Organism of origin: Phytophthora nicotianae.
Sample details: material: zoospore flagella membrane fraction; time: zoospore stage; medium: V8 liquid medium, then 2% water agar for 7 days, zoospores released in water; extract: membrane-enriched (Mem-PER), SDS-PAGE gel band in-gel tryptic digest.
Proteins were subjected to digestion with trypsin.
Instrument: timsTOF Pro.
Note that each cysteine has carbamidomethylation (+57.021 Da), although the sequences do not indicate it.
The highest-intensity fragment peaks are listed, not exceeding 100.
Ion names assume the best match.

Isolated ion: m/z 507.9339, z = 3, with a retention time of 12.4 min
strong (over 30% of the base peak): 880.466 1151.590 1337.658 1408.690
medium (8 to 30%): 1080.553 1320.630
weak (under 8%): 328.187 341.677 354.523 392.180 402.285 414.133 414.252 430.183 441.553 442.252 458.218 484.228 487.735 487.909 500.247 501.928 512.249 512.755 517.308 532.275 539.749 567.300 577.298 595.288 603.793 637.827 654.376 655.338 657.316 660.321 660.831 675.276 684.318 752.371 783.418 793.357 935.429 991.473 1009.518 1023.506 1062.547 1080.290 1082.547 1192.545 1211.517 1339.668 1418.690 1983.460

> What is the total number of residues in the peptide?
13 residues in total.

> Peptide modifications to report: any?
No, nothing to report.

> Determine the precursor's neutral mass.
Taking the proton mass 1.00728 off the m/z and then multiplying by 3 gives 1520.780 Da.

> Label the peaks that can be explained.
  402.285 y3
  414.252 a4
  442.252 b4
  501.928 precursor-H2O(3+)
  517.308 y4
  532.275 y9-NH3(2+)
  567.300 y10-H2O(2+)
  654.376 y5
  660.321 y11-H2O(2+)
  660.831 y11-NH3(2+)
  783.418 y6
  880.466 y7
  1009.518 y8
  1062.547 y9-H2O
  1080.553 y9
  1151.590 y10
  1320.630 y11-NH3
  1337.658 y11
  1408.690 y12

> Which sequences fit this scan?
LAWAAEPEHDVRK
Confidence in the match: 99%

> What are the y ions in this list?
y3, y4, y5, y6, y7, y8, y9, y10, y11 and y12.